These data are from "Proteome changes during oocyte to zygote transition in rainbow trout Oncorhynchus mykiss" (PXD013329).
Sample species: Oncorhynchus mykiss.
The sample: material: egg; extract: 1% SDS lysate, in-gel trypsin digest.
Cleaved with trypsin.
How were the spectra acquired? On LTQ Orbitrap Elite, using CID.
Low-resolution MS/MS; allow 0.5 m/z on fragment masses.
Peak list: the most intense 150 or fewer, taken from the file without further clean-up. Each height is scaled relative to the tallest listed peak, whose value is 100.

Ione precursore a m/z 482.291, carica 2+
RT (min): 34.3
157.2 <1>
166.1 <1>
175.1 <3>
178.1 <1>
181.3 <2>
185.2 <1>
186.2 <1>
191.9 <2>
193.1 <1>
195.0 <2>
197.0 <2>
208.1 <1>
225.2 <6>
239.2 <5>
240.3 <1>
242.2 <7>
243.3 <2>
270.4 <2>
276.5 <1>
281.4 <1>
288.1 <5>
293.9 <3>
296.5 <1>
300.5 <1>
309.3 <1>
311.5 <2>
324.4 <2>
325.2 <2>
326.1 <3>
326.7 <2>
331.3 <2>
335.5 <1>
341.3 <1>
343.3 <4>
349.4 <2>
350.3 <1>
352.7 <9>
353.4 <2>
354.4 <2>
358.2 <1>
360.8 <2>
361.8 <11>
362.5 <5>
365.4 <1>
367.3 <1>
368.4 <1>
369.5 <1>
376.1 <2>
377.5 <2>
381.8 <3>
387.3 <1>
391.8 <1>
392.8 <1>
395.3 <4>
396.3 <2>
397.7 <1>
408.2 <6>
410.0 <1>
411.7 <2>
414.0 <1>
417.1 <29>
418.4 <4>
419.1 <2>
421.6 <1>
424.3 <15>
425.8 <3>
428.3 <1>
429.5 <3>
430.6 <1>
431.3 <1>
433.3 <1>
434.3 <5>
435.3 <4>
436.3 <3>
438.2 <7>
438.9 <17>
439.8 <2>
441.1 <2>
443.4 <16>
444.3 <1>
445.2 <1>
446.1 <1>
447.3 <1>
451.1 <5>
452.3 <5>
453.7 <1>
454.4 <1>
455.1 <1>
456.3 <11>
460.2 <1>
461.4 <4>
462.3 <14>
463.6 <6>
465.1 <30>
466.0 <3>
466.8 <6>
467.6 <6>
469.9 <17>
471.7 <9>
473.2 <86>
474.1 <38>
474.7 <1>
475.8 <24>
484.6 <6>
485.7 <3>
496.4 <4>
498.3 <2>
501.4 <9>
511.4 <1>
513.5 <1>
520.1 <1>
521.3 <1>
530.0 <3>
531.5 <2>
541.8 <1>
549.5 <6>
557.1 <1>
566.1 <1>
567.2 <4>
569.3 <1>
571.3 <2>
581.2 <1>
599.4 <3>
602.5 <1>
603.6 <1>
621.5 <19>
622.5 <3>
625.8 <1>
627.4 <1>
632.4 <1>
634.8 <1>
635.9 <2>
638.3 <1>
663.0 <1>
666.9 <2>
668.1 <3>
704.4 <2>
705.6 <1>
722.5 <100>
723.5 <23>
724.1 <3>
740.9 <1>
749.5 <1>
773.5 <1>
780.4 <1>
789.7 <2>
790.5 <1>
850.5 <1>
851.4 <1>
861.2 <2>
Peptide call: IQTHPVLR, 98%
Elemental formula: C43H74N14O11
Share of listed intensity explained: 39%
Backbone bonds with an ion: 5 of 7
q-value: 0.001
Stretches of unproven order: I1-Q2, P5-V6
Explained peaks: {"175.1": "y1", "225.2": "b2-NH3", "242.2": "b2", "288.1": "y2", "325.2": "b3-H2O", "343.3": "b3", "361.8": "y6^2", "462.3": "b4-H2O", "473.2": "precursor-H2O^2", "484.6": "y4", "621.5": "y5", "622.5": "y5 M+1", "722.5": "y6", "723.5": "y6 M+1", "789.7": "b7", "790.5": "b7 M+1"}